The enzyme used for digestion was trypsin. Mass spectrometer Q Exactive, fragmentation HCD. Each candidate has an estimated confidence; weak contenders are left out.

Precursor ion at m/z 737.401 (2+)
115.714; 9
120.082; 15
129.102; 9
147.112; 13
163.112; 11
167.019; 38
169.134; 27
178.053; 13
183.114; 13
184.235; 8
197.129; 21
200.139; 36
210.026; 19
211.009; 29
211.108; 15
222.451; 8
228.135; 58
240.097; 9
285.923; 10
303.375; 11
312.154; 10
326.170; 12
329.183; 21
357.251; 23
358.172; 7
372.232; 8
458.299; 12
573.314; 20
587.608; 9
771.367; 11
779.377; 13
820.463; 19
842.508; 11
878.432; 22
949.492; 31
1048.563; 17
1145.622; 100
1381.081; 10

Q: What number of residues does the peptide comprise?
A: 14 residues long.

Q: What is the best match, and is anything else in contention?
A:
1. NLTPVEGTGFTPLK, probability 99%

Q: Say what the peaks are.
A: Imm-F 120.082, y1-H2O 129.102, y1 147.112, PV-CO internal 169.134, PV internal 197.129, a2 200.139, b2-NH3 211.108, b2 228.135, b3-NH3 312.154, PVE internal 326.170, b3 329.183, y3 357.251, y4 458.299, y11 2+ 573.314, y8 820.463, y9 949.492, y10 1048.563, y11 1145.622

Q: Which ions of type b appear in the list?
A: b2 and b3.

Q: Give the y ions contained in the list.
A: y1, y3, y4, y8, y9, y10 and y11.

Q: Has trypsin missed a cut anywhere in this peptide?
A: None were missed.